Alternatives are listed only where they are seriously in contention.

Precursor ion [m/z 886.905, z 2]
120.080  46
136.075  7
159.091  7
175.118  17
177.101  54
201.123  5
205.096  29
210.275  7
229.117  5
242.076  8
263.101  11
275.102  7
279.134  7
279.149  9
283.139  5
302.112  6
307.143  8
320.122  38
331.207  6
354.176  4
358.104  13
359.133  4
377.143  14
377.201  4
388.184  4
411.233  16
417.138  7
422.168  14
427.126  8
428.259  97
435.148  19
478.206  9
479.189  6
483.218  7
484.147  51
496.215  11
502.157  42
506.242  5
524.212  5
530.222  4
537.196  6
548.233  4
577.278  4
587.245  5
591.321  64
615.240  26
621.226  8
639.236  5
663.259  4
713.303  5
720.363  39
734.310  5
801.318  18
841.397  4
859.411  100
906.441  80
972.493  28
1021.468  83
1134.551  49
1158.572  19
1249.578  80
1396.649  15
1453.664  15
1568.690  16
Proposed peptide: C(+39.99)VDSGLWIPNAAETEK
Conf.: more likely than not
Precursor neutral mass: 1771.795 Da
Identified fragments: y3 377.201 | y4 506.242 | y5 577.278 | y8 859.411 | y9 972.493 | y10 1158.572 | b3 358.104 | b5 502.157 | b6 615.240 | b7 801.318 | y8-18 841.397 | b4-18 427.126 | b5-18 484.147 | a6 587.245 | int(PNA) 283.139 | int(PNAA) 354.176 | int(PNAAE) 483.218 | Imm-W 159.091

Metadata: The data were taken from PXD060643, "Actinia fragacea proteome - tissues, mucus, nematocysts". The sample under study is from Actinia fragacea. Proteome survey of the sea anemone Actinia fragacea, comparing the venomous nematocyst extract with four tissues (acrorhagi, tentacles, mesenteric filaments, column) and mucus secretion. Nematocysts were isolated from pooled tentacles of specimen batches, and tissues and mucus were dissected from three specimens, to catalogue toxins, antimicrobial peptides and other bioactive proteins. Conditions of this sample: extract: SDT buffer protein extract, trypsin digest. Enzymatic digestion was performed using trypsin. The instrument in this experiment was Q Exactive HF; ions were fragmented by HCD.